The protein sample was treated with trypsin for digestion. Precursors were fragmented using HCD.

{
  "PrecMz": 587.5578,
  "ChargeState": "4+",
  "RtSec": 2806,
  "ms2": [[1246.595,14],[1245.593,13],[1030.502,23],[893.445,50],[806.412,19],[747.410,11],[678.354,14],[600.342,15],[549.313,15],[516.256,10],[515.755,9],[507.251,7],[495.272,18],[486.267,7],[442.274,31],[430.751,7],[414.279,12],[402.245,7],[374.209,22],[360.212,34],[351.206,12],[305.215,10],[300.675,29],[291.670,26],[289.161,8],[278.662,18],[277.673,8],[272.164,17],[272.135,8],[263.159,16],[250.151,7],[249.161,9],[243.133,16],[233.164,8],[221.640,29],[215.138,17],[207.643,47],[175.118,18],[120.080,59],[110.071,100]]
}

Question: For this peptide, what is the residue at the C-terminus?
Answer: R, arginine.

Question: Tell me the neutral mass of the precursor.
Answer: The neutral mass is 2346.202 Da, from (m/z − 1.00728) × 4.

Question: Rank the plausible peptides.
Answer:
- (+304.21)-HTGFLEISQHSQEFINR: 99%

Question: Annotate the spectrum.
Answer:
110.071 immonium H
120.080 immonium F
175.118 y1
215.138 int. LE-CO
221.640 b1(2+)
243.133 int. LE
263.159 b2-H2O(2+)
272.135 y2-NH3
272.164 b2(2+)
289.161 y2
291.670 b3-H2O(2+)
300.675 b3(2+)
305.215 tag ion
374.209 b4(2+)
402.245 y3
414.279 a1
430.751 b5(2+)
442.274 b1
486.267 b6-H2O(2+)
495.272 b6(2+)
515.755 y8(2+)
516.256 y8(2+) 13C
549.313 y4
600.342 b3
678.354 y5
747.410 b4
806.412 y6
893.445 y7
1030.502 y8
1245.593 y10
1246.595 y10 13C

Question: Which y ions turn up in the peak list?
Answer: y1, y2, y3, y4, y5, y6, y7, y8 and y10.

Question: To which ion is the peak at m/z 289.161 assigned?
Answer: You are looking at y2 at m/z 289.161, which corresponds to the last 2 residues (NR), charge 1+.